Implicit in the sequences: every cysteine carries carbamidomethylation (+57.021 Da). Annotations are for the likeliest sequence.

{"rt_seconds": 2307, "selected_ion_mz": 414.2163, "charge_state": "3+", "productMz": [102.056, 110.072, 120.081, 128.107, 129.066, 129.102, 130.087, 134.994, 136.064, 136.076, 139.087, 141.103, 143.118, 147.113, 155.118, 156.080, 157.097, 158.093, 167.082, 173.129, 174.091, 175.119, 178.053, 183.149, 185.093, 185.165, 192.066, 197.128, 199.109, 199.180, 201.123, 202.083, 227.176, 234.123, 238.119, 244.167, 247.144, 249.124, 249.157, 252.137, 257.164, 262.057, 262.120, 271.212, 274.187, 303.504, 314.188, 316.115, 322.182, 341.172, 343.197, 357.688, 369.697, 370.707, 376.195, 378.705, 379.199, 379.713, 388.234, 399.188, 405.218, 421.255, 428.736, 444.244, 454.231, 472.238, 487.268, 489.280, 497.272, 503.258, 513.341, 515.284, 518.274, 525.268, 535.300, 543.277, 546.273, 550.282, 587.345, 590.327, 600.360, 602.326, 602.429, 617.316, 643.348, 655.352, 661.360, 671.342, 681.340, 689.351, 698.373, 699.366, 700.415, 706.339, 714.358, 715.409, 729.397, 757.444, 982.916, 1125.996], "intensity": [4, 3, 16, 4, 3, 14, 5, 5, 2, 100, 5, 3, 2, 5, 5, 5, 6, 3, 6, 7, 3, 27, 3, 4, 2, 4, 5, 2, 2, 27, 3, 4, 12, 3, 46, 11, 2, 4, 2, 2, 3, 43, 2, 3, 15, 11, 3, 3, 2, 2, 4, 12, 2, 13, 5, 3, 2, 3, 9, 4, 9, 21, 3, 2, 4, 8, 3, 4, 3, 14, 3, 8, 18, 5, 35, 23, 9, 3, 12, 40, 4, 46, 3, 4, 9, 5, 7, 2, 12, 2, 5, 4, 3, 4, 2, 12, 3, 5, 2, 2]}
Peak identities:
immonium Y 136.076
y4 535.300
y1 175.119
b5 543.277
y3 421.255
y4-NH3 518.274
immonium F 120.081
y2 274.187
y5-NH3 681.340
b4 472.238
a5 515.284
b5-H2O 525.268
b4-H2O 454.231
b3 343.197
immonium E 102.056
b6 706.339
y1-NH3 158.093
internal DEA 316.115
y2-NH3 257.164
a4 444.244
y5-NH3++ 341.172
ID: KVDEAYNFVR 0.99
Molecular formula: C56H85N15O17
Monoisotopic mass: 1239.6248 Da
Precursor mass error: +1.8 ppm
Share of listed intensity explained: 36%
Observed mass: 1239.627 Da
Residues the ladder does not order: K1-D3

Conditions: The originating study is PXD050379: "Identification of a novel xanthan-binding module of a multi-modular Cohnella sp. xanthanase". Source organism: Cohnella sp. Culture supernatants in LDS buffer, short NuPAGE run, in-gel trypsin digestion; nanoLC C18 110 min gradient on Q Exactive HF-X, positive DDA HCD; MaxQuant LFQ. Sample conditions: strain: 56 VKM B-36720; genome: JAZDQE000000000; material: culture supernatant (secretome); extract: in-gel tryptic digest. Proteins were cut into peptides with trypsin. Peptides were fragmented with HCD.